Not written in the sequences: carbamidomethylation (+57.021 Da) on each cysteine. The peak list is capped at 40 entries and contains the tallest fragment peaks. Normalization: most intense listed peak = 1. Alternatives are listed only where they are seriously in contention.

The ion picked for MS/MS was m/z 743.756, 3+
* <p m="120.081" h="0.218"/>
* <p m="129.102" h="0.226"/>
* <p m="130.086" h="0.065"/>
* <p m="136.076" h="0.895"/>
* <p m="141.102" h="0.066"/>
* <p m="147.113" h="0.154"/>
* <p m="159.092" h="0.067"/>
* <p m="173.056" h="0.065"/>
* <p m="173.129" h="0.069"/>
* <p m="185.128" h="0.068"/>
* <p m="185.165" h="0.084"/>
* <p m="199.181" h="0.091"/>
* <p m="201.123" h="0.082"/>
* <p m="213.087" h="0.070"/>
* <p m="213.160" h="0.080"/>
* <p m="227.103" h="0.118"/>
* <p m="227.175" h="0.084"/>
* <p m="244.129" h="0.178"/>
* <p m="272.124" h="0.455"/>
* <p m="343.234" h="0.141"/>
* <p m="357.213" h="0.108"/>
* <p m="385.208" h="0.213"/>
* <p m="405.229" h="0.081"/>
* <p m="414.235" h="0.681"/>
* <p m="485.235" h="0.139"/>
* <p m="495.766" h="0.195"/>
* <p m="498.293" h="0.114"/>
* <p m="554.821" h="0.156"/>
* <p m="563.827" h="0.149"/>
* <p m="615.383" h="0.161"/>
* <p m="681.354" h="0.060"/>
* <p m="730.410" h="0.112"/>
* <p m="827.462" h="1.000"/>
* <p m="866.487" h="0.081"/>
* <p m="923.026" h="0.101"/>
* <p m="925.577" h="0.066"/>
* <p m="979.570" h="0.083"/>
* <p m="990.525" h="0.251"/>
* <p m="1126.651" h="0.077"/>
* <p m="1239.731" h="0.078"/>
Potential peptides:
1) N(deam)GVILSKLVNSLYPDGSKPVK | 99%
Monoisotopic mass: 2228.2416 Da | Explained intensity: 92% | Source protein: Transgelin (TAGLN, Q01995) | Organism: Homo sapiens | Neutral mass: 2228.246 Da | Order taken from the database: N1-G2, S6-K7, L8-V9, N10-S11, G16-K18, P19-V20
Peaks accounted for: y1 (147.113), y3 (343.234), y6 (615.383), y7 (730.410), y8 (827.462), y8++ (414.235), y9 (990.525), y9++ (495.766), y16++ (866.487), y17++ (923.026), y18++ (979.570), b2 (173.056), b3 (272.124), b4 (385.208), b5 (498.293), b7++ (357.213), b9 (925.577), b11 (1126.651), b11++ (563.827), b12 (1239.731), y1-H2O (129.102), y1-NH3 (130.086), y8-H2O++ (405.229), b11-H2O++ (554.821), a3 (244.129), int(LS-CO) (173.129), int(VI-CO) (185.165), int(IL-CO) (199.181), int(LS) (201.123), int(PD) (213.087), int(VI) (213.160), int(IL) (227.175), int(PDGSK) (485.235), immonium Y (136.076)

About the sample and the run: In terms of species, the sample is from Homo sapiens. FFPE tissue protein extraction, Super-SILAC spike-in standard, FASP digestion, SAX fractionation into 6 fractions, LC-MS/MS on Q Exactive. Conditions of this sample: material: prostate tissue (FFPE); method: Super-SILAC spike-in, Q Exactive; extract: whole cell protein extract, FASP, SAX fractionated. The proteins underwent trypsin digestion. Precursors were fragmented using HCD.